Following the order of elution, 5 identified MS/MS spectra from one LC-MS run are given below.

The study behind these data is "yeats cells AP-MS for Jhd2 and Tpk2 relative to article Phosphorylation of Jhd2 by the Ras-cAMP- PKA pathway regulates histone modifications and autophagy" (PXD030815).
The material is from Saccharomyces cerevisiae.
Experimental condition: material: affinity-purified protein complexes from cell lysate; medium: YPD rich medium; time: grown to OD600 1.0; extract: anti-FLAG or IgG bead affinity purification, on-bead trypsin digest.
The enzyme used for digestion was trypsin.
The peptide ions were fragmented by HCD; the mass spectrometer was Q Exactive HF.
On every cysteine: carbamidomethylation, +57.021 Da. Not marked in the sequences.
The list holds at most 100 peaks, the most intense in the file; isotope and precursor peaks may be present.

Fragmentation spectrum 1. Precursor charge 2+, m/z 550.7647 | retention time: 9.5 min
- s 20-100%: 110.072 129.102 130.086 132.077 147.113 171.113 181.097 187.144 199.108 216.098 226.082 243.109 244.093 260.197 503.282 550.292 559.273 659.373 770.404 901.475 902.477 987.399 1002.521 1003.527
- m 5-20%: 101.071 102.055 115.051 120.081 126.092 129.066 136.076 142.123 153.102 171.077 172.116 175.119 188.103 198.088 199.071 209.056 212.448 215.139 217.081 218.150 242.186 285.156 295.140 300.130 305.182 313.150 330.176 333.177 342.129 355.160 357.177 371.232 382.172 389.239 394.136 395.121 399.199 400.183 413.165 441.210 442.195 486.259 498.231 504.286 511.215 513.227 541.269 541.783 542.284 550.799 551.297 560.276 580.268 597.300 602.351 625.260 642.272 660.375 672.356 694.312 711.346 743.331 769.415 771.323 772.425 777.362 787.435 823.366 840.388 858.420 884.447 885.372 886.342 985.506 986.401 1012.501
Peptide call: NQGELPEN(deam)AK (confident)
Matched peaks:
y1 147.113
y1-H2O 129.102
y1-NH3 130.086
y5 559.273
b2-NH3 226.082
b2 243.109
y8 858.420
Imm-E 102.055
y2 218.150
Imm-Q 101.071
b3 300.130
y6 672.356
y3 333.177
y5 isotope 560.276

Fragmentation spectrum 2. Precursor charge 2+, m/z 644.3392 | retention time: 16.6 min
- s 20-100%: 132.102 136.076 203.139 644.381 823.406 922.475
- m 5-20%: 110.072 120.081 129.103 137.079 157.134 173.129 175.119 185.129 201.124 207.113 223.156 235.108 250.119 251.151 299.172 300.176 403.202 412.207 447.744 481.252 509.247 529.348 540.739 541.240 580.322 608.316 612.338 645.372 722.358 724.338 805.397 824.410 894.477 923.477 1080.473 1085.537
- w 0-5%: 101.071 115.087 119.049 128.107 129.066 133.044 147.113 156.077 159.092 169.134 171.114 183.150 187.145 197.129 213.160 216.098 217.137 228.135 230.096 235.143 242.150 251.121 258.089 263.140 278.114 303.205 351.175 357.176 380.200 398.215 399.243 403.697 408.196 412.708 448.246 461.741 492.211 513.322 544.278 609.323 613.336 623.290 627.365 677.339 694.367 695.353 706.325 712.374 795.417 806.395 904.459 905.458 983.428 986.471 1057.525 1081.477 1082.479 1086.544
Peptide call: VTGGGHVSQVYAI (confident)
Matched peaks:
Imm-Y 136.076
b9 823.406
b10 922.475
y2 203.139
y1 132.102
int. YA 235.108
Imm-H 110.072
int. YA-CO 207.113
b10 isotope 923.477
b6 509.247
b2 201.124
b7 608.316
b9 isotope 824.410
a2 173.129
b9++ 412.207
b9-H2O 805.397
b9-H2O++ 403.202
Imm-Y isotope 137.079
y2-H2O 185.129
a10 894.477
b11 1085.537
a6 481.252
a7 580.322
y11++ 544.278
b8 695.353
Imm-Q 101.071
int. QV 228.135
int. SQ 216.098
b9-H2O isotope 806.395
b10-H2O 904.459
int. VY 263.140
int. VY-CO 235.143
b10++ 461.741
b9++ isotope 412.708
b11 isotope 1086.544
b7 isotope 609.323
a9 795.417
int. GGHV 351.175
b8-H2O 677.339
b9-NH3++ 403.697
b10-H2O isotope 905.458

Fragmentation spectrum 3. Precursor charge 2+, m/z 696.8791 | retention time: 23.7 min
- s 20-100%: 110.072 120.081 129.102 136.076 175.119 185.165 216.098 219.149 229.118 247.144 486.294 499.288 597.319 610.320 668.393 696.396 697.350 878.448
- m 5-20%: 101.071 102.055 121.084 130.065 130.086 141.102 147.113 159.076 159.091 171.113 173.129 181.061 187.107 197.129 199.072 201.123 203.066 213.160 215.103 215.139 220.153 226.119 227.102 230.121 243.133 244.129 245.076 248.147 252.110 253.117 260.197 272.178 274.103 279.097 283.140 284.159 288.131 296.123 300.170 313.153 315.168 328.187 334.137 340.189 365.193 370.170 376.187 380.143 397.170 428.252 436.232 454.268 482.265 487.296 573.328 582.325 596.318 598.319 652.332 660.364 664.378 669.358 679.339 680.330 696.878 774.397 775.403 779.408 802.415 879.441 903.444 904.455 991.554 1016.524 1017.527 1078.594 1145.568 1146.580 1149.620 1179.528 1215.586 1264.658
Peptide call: KDASLVDYVQVR (fairly confident)
Matched peaks:
b6-NH3 597.319
Imm-Y 136.076
y1 175.119
y5 664.378
p++ 696.878
y6 779.408
b2-NH3 227.102
y11 1264.658
y10 1149.620
y9 1078.594
b2 244.129
b2-H2O 226.119
Imm-Q 101.071
y8 991.554
b7++ 365.193
b3 315.168
b6-NH3 isotope 598.319

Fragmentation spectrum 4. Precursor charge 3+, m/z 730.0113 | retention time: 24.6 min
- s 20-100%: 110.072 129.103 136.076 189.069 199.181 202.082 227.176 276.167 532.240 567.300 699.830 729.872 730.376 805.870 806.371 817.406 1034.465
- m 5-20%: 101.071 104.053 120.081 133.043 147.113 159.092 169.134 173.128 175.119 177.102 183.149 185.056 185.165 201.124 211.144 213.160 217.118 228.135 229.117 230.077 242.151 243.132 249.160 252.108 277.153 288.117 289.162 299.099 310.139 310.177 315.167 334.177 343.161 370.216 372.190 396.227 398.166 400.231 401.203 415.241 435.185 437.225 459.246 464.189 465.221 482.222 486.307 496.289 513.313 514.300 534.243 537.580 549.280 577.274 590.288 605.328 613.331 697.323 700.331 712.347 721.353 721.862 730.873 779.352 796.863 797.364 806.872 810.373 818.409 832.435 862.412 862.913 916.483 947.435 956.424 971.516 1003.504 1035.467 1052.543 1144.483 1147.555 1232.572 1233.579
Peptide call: MGLYLPDGGHLSHGYATENR (confident)
Matched peaks:
y15++ 805.870
Imm-Y 136.076
y15++ isotope 806.371
Imm-H 110.072
b2 189.069
y9 1034.465
y13++ 699.830
int. GLY 334.177
y1 175.119
y15++ 2nd isotope 806.872
y7 810.373
y2 289.162
y13++ isotope 700.331
int. DGG 230.077
Imm-M 104.053
y16++ 862.412
y8 947.435
int. PDGGH 464.189
a4 437.225
y9 isotope 1035.467
y15-H2O++ 796.863
int. PDGGHL 577.274
int. GGH 252.108
y10 1147.555
y15-H2O++ isotope 797.364
b4 465.221
y16++ isotope 862.913
y5 590.288

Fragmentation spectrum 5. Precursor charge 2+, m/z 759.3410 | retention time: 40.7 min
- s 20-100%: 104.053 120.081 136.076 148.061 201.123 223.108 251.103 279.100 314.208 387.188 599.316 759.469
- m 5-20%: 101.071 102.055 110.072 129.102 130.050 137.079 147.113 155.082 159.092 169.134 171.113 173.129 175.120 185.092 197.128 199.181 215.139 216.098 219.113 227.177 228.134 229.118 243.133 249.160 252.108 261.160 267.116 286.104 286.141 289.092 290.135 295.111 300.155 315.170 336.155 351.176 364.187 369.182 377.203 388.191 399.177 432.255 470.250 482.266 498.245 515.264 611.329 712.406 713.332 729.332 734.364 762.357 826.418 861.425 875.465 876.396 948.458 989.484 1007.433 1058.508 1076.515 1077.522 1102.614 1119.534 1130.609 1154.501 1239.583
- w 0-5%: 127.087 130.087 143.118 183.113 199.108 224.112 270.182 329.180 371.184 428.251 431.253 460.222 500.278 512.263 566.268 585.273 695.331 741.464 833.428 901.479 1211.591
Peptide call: SYIFGGHVSQYME (confident)
Matched peaks:
Imm-Y 136.076
a2 223.108
b2 251.103
Imm-M 104.053
y1 148.061
y2 279.100
Imm-F 120.081
b10 1076.515
Imm-H 110.072
b3 364.187
int. YM-CO 267.116
int. SQ 216.098
b7 762.357
b8 861.425
int. GGH 252.108
b10-H2O 1058.508
b11 1239.583
int. GGHV 351.176
y1-H2O 130.050
Imm-Q 101.071
int. FGGH 399.177
int. YM 295.111
a7 734.364
y10 1154.501
y9 1007.433
Imm-Y isotope 137.079
b9 948.458
Imm-E 102.055
int. IF 261.160
b10 isotope 1077.522
a2 isotope 224.112
a11 1211.591
a8 833.428